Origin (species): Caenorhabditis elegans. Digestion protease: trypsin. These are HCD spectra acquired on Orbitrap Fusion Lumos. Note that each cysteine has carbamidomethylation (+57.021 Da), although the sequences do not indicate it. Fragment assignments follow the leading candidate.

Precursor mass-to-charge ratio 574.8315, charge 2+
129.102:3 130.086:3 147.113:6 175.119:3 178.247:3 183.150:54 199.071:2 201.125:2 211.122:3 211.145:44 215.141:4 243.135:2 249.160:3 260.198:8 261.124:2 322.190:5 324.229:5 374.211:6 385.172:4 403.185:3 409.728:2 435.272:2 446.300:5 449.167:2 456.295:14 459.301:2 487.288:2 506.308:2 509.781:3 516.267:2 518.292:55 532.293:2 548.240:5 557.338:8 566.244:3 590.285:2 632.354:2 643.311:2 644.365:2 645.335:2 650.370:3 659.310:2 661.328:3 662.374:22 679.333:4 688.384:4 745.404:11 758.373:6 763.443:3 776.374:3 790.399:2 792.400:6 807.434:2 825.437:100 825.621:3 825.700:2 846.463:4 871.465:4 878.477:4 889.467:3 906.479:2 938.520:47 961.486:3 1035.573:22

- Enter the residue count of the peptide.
  A total of 10 residues.

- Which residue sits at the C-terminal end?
  That is lysine (K).

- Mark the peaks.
  129.102 y1-18 | 130.086 y1-17 | 147.113 y1 | 183.150 a2 | 211.145 b2 | 260.198 y2 | 324.229 b3 | 374.211 int. PIY | 403.185 int. SESV | 446.300 y4 | 459.301 a4 | 487.288 b4 | 509.781 y9-17(2+) | 518.292 y9(2+) | 590.285 int. PIYSE | 644.365 y6-18 | 662.374 y6 | 790.399 b7 | 807.434 y7-18 | 825.437 y7 | 871.465 b8-18 | 889.467 b8 | 938.520 y8 | 1035.573 y9

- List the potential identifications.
  LPIYSESVIK
Confidence: 99%